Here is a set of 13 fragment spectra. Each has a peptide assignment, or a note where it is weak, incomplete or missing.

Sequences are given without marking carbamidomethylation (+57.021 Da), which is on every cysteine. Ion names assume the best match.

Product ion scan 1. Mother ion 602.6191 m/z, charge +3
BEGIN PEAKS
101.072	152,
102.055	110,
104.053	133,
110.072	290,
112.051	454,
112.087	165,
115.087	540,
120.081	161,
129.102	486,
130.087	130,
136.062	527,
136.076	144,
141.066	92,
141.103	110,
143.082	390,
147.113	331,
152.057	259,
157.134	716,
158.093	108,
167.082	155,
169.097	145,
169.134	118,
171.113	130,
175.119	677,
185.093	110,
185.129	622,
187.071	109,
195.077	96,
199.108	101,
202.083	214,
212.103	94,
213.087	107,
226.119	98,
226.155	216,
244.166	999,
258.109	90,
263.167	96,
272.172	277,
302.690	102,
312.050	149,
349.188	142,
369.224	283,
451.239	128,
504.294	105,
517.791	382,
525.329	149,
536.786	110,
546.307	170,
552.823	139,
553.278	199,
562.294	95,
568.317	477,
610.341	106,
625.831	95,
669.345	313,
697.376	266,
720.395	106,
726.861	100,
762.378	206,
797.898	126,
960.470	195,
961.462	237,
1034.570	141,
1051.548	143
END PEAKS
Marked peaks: imm E (102.055), imm R-NH3 (112.087), a2 (157.134), y1-NH3 (158.093), y1 (175.119), b2 (185.129), int AAD (258.109), y4++ (263.167), y2 (272.172), y9-H3PO4++ (517.791), y4 (525.329), y10-H3PO4++ (568.317), y11-H3PO4++ (625.831), y12-H3PO4++ (669.345), y13-H3PO4++ (726.861), y14-H3PO4++ (762.378), y15-H3PO4++ (797.898), y9-H3PO4 (1034.570)
Putative peptide: LAADSDTPTELS(+79.97)PRPR
Match probability: 0.90
Close rivals: LAADSDTPT(+79.97)ELSPRPR, probability 0.05
Localization is not certain.

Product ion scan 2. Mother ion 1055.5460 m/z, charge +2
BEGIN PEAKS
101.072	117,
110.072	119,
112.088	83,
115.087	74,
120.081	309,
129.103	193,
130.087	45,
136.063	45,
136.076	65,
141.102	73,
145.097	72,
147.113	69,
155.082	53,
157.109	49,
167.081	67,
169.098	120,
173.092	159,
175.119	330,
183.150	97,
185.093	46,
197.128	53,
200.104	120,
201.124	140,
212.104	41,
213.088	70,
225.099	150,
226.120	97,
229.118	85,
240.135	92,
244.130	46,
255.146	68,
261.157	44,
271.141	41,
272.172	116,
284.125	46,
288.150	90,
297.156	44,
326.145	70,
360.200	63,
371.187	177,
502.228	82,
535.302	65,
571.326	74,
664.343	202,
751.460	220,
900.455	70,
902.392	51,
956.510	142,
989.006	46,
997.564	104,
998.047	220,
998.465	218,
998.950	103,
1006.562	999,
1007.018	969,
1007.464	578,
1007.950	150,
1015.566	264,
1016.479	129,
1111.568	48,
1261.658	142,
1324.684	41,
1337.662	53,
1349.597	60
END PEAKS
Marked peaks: imm R-NH3 (112.088), imm F (120.081), y1-H2O (157.109), y1 (175.119), int VSG-H2O (226.120), int VSG (244.130), y2-NH3 (255.146), y2 (272.172), b8-H3PO4 (751.460), prec-H3PO4++ (1006.562), y12 (1261.658)
Putative peptide: KLGGGRIS(+79.97)PTSSIVSGFNPR
Match probability: 0.60
Close rivals: none

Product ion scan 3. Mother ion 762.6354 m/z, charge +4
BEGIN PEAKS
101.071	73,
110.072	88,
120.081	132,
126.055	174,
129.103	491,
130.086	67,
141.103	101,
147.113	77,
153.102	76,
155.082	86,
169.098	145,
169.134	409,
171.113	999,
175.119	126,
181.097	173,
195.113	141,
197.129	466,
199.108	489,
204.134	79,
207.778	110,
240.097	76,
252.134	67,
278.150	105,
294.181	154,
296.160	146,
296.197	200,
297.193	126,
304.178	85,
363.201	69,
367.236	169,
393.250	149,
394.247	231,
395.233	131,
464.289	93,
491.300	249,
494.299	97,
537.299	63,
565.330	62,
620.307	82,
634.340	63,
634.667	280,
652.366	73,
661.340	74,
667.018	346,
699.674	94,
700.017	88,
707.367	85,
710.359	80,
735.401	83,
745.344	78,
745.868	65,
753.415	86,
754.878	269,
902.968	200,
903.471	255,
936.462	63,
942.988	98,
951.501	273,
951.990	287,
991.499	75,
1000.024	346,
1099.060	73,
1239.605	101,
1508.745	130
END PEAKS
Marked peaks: imm H (110.072), y1-H2O (129.103), y1-NH3 (130.086), int PA-CO (141.103), y1 (147.113), int PA (169.098), int PV-CO (169.134), a2 (171.113), b2-H2O (181.097), int PP (195.113), int PV (197.129), b2 (199.108), y2 (204.134), b3-H2O (278.150), int PPV (294.181), b3 (296.160), int PVV (296.197), int PAK (297.193), int PPPA (363.201), a4 (367.236), int PPVV (393.250), int PPAK (394.247), b4 (395.233), int PPVVA (464.289), int PPPAK (491.300), b5 (494.299), b6 (565.330), y12-H3PO4++ (620.307), b7 (652.366), y20+++ (699.674), b8-H2O (735.401), b8 (753.415), y15-H3PO4++ (754.878), y18-H3PO4++ (902.968), y18-H3PO4++ isotope (903.471), y9 (936.462), b10 (951.501), y20-H3PO4++ (1000.024), y22-H3PO4++ (1099.060), y12-H3PO4 (1239.605), y15-H3PO4 (1508.745)
Putative peptide: TPPVVASTPTPPPAKPTAPS(+79.97)HGRTESTTGK
Match probability: 0.75
Close rivals: TPPVVASTPTPPPAKPTAPSHGRTES(+79.97)TTGK, probability 0.05
Localization is not certain.

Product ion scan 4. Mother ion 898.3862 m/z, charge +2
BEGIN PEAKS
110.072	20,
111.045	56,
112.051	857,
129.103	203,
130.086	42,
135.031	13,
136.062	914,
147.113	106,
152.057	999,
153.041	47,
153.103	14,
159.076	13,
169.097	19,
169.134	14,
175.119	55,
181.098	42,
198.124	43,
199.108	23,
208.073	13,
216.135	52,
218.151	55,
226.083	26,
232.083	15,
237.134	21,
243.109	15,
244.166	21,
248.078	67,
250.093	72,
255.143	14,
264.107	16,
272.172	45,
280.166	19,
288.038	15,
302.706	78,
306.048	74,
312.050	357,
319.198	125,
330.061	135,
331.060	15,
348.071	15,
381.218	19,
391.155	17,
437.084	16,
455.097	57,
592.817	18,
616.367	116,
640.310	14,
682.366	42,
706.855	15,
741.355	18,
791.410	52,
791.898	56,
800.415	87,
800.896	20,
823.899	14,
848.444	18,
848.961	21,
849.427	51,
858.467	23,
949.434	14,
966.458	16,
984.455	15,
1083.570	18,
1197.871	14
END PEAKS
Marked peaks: y1-H2O (129.103), y1-NH3 (130.086), y1 (147.113), b2-H2O (198.124), b2-NH3 (199.108), b2 (216.135), y2 (218.151), y3 (319.198), y6 (616.367), y8 (858.467)
Putative peptide: KSS(+79.97)TMS(+79.97)GVNQPTVTAK
Match probability: 0.40
Close rivals: KSST(+79.97)MS(+79.97)GVNQPTVTAK, probability 0.30; KSS(+79.97)T(+79.97)MSGVNQPTVTAK, probability 0.10; KS(+79.97)STMS(+79.97)GVNQPTVTAK, probability 0.05
Localization is not certain.

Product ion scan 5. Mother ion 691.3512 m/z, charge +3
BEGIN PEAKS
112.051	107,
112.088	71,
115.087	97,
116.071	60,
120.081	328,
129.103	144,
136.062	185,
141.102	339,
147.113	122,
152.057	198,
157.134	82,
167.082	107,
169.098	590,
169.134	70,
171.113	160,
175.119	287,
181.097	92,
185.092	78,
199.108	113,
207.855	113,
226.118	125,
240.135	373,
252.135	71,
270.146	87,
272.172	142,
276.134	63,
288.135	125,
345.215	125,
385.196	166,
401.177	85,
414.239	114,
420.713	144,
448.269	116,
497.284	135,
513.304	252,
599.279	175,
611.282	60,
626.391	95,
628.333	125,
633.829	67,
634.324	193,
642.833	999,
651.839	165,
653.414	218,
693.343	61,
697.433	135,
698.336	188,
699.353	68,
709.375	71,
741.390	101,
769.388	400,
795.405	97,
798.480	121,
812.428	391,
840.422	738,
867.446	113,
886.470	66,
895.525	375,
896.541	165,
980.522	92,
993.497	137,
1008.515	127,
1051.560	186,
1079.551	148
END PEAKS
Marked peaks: imm R-NH3 (112.088), y2-NH3++ (116.071), y1-H2O (129.103), y1 (147.113), int AAP (240.135), int APT-H2O (252.135), int APT (270.146), y3 (345.215), b7++ (385.196), y4-H3PO4 (414.239), b8++ (420.713), y9-H3PO4++ (448.269), y5-H3PO4 (513.304), b5 (599.279), y5 (611.282), y6-H3PO4 (626.391), y7-H3PO4 (697.433), b6 (698.336), a7 (741.390), b7 (769.388), y7 (795.405), y8-H3PO4 (798.480), a8 (812.428), b8 (840.422), y9-H3PO4 (895.525), a10 (980.522), y9 (993.497), b10 (1008.515), a11 (1051.560), b11 (1079.551)
Putative peptide: RPSEEVAAPAAPTAIVS(+79.97)PTK
Match probability: 0.98
Close rivals: none

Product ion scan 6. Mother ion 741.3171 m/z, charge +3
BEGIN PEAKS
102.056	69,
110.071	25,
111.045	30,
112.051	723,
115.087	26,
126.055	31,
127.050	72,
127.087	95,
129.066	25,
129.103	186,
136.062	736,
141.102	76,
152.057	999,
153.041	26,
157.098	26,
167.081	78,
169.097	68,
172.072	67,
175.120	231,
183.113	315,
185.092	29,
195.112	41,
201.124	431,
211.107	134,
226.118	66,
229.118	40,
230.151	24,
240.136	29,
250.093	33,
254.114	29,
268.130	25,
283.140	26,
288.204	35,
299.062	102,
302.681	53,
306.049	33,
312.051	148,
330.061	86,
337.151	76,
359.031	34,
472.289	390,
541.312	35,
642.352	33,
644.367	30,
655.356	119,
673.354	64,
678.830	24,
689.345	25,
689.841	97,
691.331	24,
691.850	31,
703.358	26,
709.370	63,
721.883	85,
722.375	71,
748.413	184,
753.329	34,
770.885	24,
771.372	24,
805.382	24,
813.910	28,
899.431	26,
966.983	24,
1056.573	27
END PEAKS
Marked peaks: a1 (102.056), y1 (175.120), a2 (201.124), b2-H2O (211.107), b2 (229.118), b3-H2O (268.130), y2 (288.204), y4 (472.289), y5-H3PO4 (541.312), y6-H3PO4 (655.356), y13-H3PO4++ (673.354), y12++ (678.830), y14-H3PO4++ (721.883), y6 (753.329), y14++ (770.885), y15-H3PO4++ (805.382), y10-H3PO4 (1056.573)
Putative peptide: EVGNDS(+79.97)PSTTTATKNS(+79.97)PSLR
Match probability: 0.98
Close rivals: none

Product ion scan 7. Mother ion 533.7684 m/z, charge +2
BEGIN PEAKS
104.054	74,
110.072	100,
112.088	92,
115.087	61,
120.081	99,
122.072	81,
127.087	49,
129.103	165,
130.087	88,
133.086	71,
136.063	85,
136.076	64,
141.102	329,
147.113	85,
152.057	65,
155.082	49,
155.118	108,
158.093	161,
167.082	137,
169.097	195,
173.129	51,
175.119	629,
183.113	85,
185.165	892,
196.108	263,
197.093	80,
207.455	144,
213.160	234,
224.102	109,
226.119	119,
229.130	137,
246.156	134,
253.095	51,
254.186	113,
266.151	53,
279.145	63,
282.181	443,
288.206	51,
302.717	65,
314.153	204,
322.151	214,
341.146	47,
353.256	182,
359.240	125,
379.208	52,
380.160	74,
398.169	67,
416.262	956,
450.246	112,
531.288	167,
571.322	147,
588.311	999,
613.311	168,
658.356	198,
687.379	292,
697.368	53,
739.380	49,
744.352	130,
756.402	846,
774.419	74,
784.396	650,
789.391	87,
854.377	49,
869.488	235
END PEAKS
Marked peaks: imm R-NH3 (112.088), y1-NH3 (158.093), y1 (175.119), a2 (185.165), b2 (213.160), y2-NH3 (229.130), y2 (246.156), y5++ (266.151), b3-H3PO4 (282.181), y3 (359.240), b3 (380.160), y4 (416.262), y5 (531.288), y6 (588.311), y7 (687.379), y8-H3PO4 (756.402), y8 (854.377), y9-H3PO4 (869.488)
Putative peptide: VLS(+79.97)VGDGIAR
Match probability: 0.99
Close rivals: none

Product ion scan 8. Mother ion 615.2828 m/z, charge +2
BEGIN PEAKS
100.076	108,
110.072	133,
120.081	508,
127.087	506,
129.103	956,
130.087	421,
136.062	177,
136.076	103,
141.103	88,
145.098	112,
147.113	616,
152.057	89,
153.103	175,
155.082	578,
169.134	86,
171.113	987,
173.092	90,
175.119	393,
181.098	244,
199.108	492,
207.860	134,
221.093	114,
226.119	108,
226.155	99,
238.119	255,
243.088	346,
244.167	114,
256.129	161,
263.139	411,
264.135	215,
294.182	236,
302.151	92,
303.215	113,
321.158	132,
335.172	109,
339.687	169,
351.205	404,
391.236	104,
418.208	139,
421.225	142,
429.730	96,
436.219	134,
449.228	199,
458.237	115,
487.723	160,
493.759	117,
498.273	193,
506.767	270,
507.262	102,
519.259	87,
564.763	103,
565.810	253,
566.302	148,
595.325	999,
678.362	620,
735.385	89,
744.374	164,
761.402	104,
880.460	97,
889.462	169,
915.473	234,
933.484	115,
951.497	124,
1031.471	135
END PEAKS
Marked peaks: imm F (120.081), int PG-CO (127.087), y1-H2O (129.103), y1-NH3 (130.087), y1 (147.113), int PG (155.082), a2 (171.113), b2-H2O (181.098), b2 (199.108), b3-H2O (238.119), b3 (256.129), y2 (294.182), int PFG (302.151), b4-H2O (335.172), y6-H3PO4++ (339.687), y3 (351.205), b5-H2O (436.219), y8++ (487.723), y4 (498.273), y10++ (564.763), prec-H3PO4++ (566.302), y5 (595.325), y6-H3PO4 (678.362), y9-H3PO4 (933.484), y9 (1031.471)
Putative peptide: TPGPTT(+79.97)PFGFK
Match probability: 0.98
Close rivals: none

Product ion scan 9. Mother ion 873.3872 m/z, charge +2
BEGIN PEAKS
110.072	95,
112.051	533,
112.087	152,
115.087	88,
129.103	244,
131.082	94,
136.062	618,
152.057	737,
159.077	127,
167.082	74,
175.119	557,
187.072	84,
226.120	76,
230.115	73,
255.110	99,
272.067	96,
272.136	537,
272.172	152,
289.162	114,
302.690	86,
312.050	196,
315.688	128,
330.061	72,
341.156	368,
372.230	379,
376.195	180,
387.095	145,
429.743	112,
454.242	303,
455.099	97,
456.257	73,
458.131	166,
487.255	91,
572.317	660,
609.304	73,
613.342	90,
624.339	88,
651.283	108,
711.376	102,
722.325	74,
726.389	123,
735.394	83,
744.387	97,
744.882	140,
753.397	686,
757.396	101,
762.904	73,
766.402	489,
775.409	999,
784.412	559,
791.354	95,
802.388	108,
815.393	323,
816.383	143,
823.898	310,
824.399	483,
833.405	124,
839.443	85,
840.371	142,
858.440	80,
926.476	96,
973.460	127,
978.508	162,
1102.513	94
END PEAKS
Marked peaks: imm R-NH3 (112.087), y1 (175.119), b2-NH3 (255.110), b2 (272.136), y2 (289.162), b3-H3PO4 (341.156), y3 (376.195), b4-H3PO4 (454.242), y5 (572.317), b5 (651.283), b7-H3PO4 (711.376), b6 (722.325), b7-H2O (791.354), prec-H3PO4++ (824.399), y8-H3PO4 (839.443), y7 (840.371), y9-H3PO4 (926.476)
Putative peptide: RDS(+79.97)IVASPTS(+79.97)PVSNR
Match probability: 0.75
Close rivals: RDS(+79.97)IVAS(+79.97)PTSPVSNR, probability 0.15; RDS(+79.97)IVASPT(+79.97)SPVSNR, probability 0.05
Localization is not certain.

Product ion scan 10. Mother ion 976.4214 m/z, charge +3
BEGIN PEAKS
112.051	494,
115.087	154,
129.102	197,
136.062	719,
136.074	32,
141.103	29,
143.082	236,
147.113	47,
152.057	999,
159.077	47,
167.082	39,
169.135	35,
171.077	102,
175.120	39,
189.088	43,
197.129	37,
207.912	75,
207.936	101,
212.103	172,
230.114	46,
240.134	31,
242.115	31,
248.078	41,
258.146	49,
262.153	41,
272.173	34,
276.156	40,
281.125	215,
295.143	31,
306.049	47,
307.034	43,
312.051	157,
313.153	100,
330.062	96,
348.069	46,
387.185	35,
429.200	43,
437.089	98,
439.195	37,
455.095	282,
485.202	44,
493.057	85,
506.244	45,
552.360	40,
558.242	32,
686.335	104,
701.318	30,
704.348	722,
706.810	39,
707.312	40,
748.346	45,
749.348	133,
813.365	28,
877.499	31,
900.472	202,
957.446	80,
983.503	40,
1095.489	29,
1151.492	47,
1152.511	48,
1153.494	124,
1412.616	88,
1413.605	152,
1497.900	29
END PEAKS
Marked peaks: a2 (115.087), y1-H2O (129.102), b2 (143.082), y1 (147.113), b3-H2O (212.103), b3 (230.114), y2-H2O (258.146), y2 (276.156), y5-H2O++ (295.143), b4-H2O (313.153), y3-H2O (387.185), int PTTE (429.200), b6-NH3 (485.202), y4 (506.244), int PTTEE (558.242), y6-H2O (686.335), y6 (704.348), y8 (900.472), y9-H3PO4 (983.503)
Putative peptide: AASTNGSDSSATLKASTES(+79.97)T(+79.97)PVPTTEEK
Match probability: 0.15
Close rivals: AASTNGSDSSATLKAS(+79.97)TEST(+79.97)PVPTTEEK, probability 0.15; AASTNGSDSSATLKAST(+79.97)EST(+79.97)PVPTTEEK, probability 0.10; AASTNGS(+79.97)DSSATLKASTEST(+79.97)PVPTTEEK, probability 0.10
Localization is not certain.

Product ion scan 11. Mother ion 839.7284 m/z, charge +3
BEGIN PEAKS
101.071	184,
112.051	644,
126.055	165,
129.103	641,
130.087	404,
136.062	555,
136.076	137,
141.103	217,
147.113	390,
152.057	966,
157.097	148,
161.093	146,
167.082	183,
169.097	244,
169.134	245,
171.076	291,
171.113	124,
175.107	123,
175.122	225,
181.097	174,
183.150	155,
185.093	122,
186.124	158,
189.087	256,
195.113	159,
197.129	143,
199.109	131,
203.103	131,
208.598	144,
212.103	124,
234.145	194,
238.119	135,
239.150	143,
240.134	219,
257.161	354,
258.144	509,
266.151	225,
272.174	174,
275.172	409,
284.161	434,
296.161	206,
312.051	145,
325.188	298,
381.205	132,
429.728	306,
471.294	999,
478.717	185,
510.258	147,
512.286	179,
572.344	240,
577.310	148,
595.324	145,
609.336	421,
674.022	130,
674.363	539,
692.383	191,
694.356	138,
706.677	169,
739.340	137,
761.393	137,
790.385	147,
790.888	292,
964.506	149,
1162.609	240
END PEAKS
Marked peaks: imm Q (101.071), y1-H2O (129.103), y1-NH3 (130.087), imm Y (136.076), y1 (147.113), b2-H3PO4 (171.076), y2-H2O (257.161), y2-NH3 (258.144), int PPA (266.151), y2 (275.172), b3-H3PO4 (284.161), int PVQ (325.188), y4 (471.294), int PASAGK (512.286), y5 (572.344), y8 (964.506), y10 (1162.609)
Putative peptide: TS(+79.97)LPPASAGKTPS(+79.97)PTTYQTPVQK
Match probability: 0.30
Close rivals: TS(+79.97)LPPASAGKT(+79.97)PSPTTYQTPVQK, probability 0.20; T(+79.97)SLPPASAGKTPS(+79.97)PTTYQTPVQK, probability 0.15; T(+79.97)SLPPASAGKT(+79.97)PSPTTYQTPVQK, probability 0.05
Localization is not certain.

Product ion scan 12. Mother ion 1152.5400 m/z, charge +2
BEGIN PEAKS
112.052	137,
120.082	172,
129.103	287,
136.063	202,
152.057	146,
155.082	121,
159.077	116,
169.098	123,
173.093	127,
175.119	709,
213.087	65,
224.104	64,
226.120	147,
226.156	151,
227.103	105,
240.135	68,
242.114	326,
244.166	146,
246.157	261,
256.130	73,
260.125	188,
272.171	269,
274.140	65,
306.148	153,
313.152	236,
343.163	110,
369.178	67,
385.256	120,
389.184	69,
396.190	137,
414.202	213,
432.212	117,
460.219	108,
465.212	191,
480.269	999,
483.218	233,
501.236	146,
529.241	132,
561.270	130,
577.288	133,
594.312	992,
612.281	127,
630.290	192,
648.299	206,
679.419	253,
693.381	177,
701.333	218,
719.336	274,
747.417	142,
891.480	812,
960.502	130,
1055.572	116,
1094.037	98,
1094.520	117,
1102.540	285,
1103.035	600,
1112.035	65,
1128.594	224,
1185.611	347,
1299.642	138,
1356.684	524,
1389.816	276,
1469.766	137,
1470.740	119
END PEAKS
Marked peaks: imm F (120.082), int GP (155.082), b2 (159.077), int PA (169.098), int AT (173.093), y1 (175.119), int GPA (226.120), b3-H2O (242.114), y2 (246.157), int TAT-H2O (256.130), b3 (260.125), int TAT (274.140), int SFA (306.148), b4-H2O (313.152), b5-H2O (414.202), b5 (432.212), y4 (480.269), b6-H2O (501.236), y5-NH3 (577.288), y5 (594.312), b7-H2O (648.299), y6 (693.381), b8-H2O (719.336), y8 (891.480), y9-H3PO4 (960.502), y11-H3PO4 (1128.594), y12-H3PO4 (1185.611), y14-H3PO4 (1356.684), y15-H3PO4 (1469.766)
Putative peptide: SATATSFAIGNGPAS(+79.97)PTVNPHAR
Match probability: 0.99
Close rivals: none

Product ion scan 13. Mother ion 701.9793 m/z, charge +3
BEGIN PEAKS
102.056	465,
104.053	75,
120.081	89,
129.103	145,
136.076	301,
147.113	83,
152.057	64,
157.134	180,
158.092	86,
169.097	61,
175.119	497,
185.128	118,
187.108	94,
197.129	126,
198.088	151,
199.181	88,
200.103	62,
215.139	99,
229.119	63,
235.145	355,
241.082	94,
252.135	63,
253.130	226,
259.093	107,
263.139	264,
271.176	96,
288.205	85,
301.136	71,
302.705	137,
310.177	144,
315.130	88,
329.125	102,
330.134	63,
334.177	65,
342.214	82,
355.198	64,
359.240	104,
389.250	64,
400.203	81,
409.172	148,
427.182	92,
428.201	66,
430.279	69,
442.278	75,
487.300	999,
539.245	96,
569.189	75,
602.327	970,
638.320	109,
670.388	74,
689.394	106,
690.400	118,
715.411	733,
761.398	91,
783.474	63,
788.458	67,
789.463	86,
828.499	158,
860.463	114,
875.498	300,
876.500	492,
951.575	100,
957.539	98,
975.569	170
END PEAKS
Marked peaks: imm E (102.056), imm Y (136.076), int AL-CO (157.134), y1-NH3 (158.092), y1 (175.119), int AL (185.128), int GAA (200.103), int ID (229.119), a2 (235.145), int EE-H2O (241.082), int EE (259.093), b2 (263.139), y2-NH3 (271.176), y2 (288.205), int DGAA (315.130), b3 (334.177), y3-NH3 (342.214), y3 (359.240), y4 (430.279), y5 (487.300), y6 (602.327), y7 (715.411), y8 (828.499), y9 (957.539)
Putative peptide: YVANSGS(+79.97)SDGEEIIDGAALR
Match probability: 0.35
Close rivals: YVANSGSS(+79.97)DGEEIIDGAALR, probability 0.30; YVANS(+79.97)GSSDGEEIIDGAALR, probability 0.30
Localization is not certain.

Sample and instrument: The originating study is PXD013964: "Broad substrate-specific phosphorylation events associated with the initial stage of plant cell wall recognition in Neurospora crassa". The sample analysed here came from Neurospora crassa. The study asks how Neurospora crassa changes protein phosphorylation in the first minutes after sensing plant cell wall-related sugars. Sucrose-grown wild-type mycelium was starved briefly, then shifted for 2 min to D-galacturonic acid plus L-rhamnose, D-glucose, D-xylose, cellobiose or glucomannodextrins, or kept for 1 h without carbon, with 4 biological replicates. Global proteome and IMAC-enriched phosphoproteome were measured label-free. The protease here was trypsin. Run on Q Exactive.